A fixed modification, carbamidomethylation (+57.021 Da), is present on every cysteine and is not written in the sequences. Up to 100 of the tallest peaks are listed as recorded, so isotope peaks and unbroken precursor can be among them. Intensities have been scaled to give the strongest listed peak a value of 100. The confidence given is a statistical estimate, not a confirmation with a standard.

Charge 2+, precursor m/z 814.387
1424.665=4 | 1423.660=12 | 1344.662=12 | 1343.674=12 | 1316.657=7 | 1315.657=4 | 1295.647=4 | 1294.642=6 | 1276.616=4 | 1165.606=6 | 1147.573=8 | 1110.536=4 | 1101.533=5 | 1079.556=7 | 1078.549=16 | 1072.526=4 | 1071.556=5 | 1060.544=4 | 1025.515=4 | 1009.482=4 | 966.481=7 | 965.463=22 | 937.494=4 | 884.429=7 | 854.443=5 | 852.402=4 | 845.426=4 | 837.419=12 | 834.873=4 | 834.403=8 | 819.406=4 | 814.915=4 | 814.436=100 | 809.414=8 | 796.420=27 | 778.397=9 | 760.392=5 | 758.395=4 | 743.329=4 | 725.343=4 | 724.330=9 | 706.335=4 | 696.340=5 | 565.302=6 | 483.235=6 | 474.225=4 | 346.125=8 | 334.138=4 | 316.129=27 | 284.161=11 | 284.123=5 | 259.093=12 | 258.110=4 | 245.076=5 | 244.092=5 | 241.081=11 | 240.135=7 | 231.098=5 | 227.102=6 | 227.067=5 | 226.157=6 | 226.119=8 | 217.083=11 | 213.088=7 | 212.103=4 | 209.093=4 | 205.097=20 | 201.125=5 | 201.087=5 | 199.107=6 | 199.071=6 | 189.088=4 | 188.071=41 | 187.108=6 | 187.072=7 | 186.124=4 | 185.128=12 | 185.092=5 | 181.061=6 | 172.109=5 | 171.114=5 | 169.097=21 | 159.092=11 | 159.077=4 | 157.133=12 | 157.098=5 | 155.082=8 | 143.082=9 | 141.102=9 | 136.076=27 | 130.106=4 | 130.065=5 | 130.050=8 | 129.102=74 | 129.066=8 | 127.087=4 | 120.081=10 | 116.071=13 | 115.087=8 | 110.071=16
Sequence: LATEGDHLQLSEEW, 99%
Modifications: none | Monoisotopic mass: 1626.7526 Da | Intensity explained: 26% | Bond coverage: 8 of 13 | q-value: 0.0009 | Organism: Homo sapiens | Measured neutral mass: 1626.759 Da
Peak annotations: y1 = 205.097, y2 = 334.138, b2 = 185.128, b7 = 724.330, b8 = 837.419, b9 = 965.463, b9 2+ = 483.235, b10 = 1078.549, b11 = 1165.606, b12 = 1294.642, b13 = 1423.660, y2-H2O = 316.129, b8-H2O = 819.406, b9-H2O 2+ = 474.225, b10-H2O = 1060.544, b11-H2O = 1147.573, b12-H2O = 1276.616, a2 = 157.133, a8 = 809.414, int(SEE) = 346.125, Imm-H = 110.071, Imm-W = 159.092, b10 M+1 = 1079.556, b12 M+1 = 1295.647, b13 M+1 = 1424.665

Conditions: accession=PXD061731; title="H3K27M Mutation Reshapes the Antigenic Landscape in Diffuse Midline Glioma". The origin of the sample is Homo sapiens. Recorded for this sample: strain: BT245; material: cells; genotype: H3K27M knockout (mutant H3F3A allele disrupted); health: diffuse midline glioma, H3K27-altered; treatment: untreated; medium: tumour stem medium; extract: HLA class I immunoprecipitation (W6/32). The analysis was done without digesting the sample with a protease. Instrument = Orbitrap Exploris 480; fragmentation = HCD.